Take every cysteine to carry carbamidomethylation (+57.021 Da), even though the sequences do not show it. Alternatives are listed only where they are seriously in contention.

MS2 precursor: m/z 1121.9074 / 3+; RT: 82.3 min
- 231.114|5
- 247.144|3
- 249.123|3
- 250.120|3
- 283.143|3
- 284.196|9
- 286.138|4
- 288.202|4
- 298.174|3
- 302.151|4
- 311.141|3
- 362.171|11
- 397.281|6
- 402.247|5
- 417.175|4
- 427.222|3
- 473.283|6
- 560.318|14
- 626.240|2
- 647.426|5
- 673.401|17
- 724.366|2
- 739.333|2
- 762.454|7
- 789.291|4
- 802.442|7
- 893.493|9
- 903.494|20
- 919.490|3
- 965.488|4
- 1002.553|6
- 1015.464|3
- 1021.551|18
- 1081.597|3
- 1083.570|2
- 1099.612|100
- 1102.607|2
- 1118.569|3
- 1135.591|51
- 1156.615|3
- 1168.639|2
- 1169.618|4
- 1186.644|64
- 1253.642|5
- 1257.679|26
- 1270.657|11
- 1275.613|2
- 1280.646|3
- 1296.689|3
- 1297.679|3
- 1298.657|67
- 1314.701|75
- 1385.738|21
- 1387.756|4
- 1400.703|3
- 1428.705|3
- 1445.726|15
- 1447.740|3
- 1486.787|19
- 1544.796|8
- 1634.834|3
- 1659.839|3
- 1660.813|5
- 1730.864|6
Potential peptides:
  AVLLIHDMQNYFVDAFTAGASPVTELSANIR (very strong, 99%)
Formula: C151H235N39O46S
Calculated mass: 3362.6969 Da
Explained intensity: 91%
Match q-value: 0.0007
Measured neutral mass: 3362.700 Da
Residues the ladder does not order: A1-L3, I5-H6, D14-A15, I30-R31
Fragment assignments:
- 231.114|5 "int(FT-H2O)"
- 247.144|3 "int(FV)"
- 249.123|3 "int(FT)"
- 250.120|3 "n/a"
- 283.143|3 "int(YF-CO)"
- 284.196|9 "b3"
- 286.138|4 "int(VDA)"
- 288.202|4 "y2"
- 298.174|3 "int(PVT)"
- 302.151|4 "n/a"
- 311.141|3 "int(YF)"
- 362.171|11 "int(FVD)"
- 397.281|6 "b4"
- 402.247|5 "y3"
- 417.175|4 "n/a"
- 427.222|3 "int(PVTE)"
- 473.283|6 "y4"
- 560.318|14 "y5"
- 626.240|2 "n/a"
- 647.426|5 "b6"
- 673.401|17 "y6"
- 724.366|2 "n/a"
- 739.333|2 "n/a"
- 762.454|7 "b7"
- 789.291|4 "n/a"
- 802.442|7 "y7"
- 893.493|9 "b8"
- 903.494|20 "y8"
- 919.490|3 "n/a"
- 965.488|4 "n/a"
- 1002.553|6 "y9"
- 1015.464|3 "n/a"
- 1021.551|18 "b9"
- 1081.597|3 "y10-H2O"
- 1083.570|2 "n/a"
- 1099.612|100 "y10"
- 1102.607|2 "n/a"
- 1118.569|3 "b10-NH3"
- 1135.591|51 "b10"
- 1156.615|3 "n/a"
- 1168.639|2 "y11-H2O"
- 1169.618|4 "y11-NH3"
- 1186.644|64 "y11"
- 1253.642|5 "n/a"
- 1257.679|26 "y12"
- 1270.657|11 "a11"
- 1275.613|2 "n/a"
- 1280.646|3 "b11-H2O"
- 1296.689|3 "y13-H2O"
- 1297.679|3 "y13-NH3"
- 1298.657|67 "b11"
- 1314.701|75 "y13"
- 1385.738|21 "y14"
- 1387.756|4 "n/a"
- 1400.703|3 "n/a"
- 1428.705|3 "b12-NH3"
- 1445.726|15 "b12"
- 1447.740|3 "n/a"
- 1486.787|19 "y15"
- 1544.796|8 "b13"
- 1634.834|3 "n/a"
- 1659.839|3 "n/a"
- 1660.813|5 "n/a"
- 1730.864|6 "b15"

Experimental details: Sample conditions: organism: Bacillus sp. The protease here was trypsin.